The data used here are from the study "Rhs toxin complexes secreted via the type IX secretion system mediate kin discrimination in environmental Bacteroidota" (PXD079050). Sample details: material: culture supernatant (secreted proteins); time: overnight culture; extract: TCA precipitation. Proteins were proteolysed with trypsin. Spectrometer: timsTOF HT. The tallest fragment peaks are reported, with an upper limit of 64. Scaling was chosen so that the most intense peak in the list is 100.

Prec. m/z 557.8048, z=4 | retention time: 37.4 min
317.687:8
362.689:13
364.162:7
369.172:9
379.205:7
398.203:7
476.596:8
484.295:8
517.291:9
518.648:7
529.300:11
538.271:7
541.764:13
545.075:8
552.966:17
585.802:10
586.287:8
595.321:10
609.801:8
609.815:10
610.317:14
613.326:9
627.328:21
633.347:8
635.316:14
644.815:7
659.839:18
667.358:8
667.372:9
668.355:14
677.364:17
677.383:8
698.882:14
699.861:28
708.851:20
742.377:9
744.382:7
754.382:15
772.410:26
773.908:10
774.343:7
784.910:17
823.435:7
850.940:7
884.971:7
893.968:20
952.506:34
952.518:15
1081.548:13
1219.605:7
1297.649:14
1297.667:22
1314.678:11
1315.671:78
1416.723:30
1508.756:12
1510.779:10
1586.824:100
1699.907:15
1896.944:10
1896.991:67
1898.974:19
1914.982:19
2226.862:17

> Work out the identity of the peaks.
362.69 y6-H2O 2+, 364.16 int(PHE), 529.30 b5, 595.32 y5-H2O, 609.82 y10 2+, 610.32 y10 2+ isotope, 613.33 y5, 677.36 int(PLESHI), 699.86 y12-H2O 2+, 708.85 y12 2+, 742.38 y6, 784.91 y14-H2O 2+, 884.97 y16-H2O 2+, 893.97 y16 2+, 952.51 y8, 1081.55 y9, 1297.65 y11-H2O, 1315.67 y11, 1416.72 y12, 1586.82 y14, 1699.91 y15, 1896.99 y17-H2O, 1914.98 y17

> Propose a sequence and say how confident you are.
1. ITVQSIGLTPHEPLESHIEK, 99%

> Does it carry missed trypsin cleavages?
Count: 0.